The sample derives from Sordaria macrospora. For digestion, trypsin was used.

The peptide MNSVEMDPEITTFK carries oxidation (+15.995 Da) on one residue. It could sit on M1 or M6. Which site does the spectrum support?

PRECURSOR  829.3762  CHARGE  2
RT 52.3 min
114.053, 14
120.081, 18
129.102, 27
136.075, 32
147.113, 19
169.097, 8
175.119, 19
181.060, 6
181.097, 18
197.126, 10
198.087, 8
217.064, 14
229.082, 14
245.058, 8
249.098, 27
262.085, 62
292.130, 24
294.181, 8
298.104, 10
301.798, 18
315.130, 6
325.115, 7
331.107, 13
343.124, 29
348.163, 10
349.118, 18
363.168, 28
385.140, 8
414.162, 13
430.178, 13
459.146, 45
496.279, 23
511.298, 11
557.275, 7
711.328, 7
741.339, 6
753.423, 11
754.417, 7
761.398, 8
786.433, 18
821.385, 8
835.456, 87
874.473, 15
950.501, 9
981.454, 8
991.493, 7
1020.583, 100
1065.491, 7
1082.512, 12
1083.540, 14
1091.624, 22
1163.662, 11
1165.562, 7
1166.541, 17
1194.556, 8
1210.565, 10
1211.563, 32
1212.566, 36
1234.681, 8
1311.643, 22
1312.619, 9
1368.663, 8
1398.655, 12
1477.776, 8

The answer is M1, corresponding to M[+15.9949]NSVEMDPEITTFK. With the modification on M1 there is a fit to b_2 at 262.085, b_3 at 349.118 and y_10 at 1210.565; with it on M6 there is not.

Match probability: 99%
Peaks accounted for: 120.081 imm F | 129.102 y_1-H2O | 147.113 y_1 | 198.087 b_2-CH4SO | 245.058 b_2-NH3 | 262.085 b_2 | 294.181 y_2 | 331.107 b_3-H2O | 349.118 b_3 | 430.178 b_4-H2O | 496.279 y_4 | 835.456 y_7 | 1210.565 y_10